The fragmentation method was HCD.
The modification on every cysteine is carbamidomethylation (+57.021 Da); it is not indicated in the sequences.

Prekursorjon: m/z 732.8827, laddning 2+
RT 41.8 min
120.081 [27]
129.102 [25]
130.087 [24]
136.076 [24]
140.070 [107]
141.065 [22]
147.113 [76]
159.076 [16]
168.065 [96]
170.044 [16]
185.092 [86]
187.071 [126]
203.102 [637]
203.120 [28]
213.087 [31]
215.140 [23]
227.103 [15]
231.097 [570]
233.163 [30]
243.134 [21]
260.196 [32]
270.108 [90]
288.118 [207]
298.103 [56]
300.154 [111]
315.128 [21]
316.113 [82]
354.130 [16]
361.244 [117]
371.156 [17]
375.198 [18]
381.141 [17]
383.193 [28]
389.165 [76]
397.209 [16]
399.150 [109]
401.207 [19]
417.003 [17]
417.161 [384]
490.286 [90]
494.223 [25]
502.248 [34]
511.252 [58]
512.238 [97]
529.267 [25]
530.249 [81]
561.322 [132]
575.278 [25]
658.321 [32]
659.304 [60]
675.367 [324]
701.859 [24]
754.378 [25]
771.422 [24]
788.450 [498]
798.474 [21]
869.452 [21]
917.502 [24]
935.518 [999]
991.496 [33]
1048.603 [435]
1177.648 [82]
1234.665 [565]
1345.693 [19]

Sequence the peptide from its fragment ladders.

With a charge of 2+, the precursor at m/z 732.8827 amounts to 1463.751 Da as a neutral molecule.

Reading the y ions from the C-terminus, with water plus a proton (19.018) as the start:
y1 147.113: +128.095 = K
y2 260.196: +113.083 = L/I
y3 361.244: +101.048 = T
y4 490.286: +129.042 = E
y5 561.322: +71.036 = A
y6 675.367: +114.045 = N
y7 788.450: +113.083 = L/I
y8 935.518: +147.068 = F
y9 1048.603: +113.085 = L/I
y10 1177.648: +129.045 = E
y11 1234.665: +57.017 = G
What remains between the final y ion and the whole peptide (MH+)? 230.09 = a gap that could be E + T, or M + V

b ions in order from the N-terminus, measured from a proton (1.007):
b2 231.097: +230.090 = a gap that could be E + T, or M + V
b3 288.118: +57.021 = G
b4 417.161: +129.043 = E
b5 530.249: +113.088 = L/I

Together the steps give <230.090>GELFLNAETLK, with each open stretch written as its mass. L = Leu or Ile.

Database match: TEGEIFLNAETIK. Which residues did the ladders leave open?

230.090 = TE (calculated 230.090)
The whole peptide comes to 1463.751 Da, against 1463.751 measured.

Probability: 0.99
What each peak is:
147.11 y1
260.20 y2
361.24 y3
490.29 y4
561.32 y5
675.37 y6
788.45 y7
935.52 y8
1048.60 y9
1177.65 y10
1234.67 y11
231.10 b2
288.12 b3
417.16 b4
530.25 b5
129.10 y1-H2O
130.09 y1-NH3
771.42 y7-NH3
917.50 y8-H2O
1345.69 y12-H2O
213.09 b2-H2O
270.11 b3-H2O
399.15 b4-H2O
512.24 b5-H2O
659.30 b6-H2O
203.10 a2
389.17 a4
502.25 a5
159.08 int EG-CO
187.07 int EG
215.14 int TI
243.13 int EI
298.10 int EGE-H2O
300.15 int GEI
315.13 int NAE
316.11 int EGE
120.08 immonium F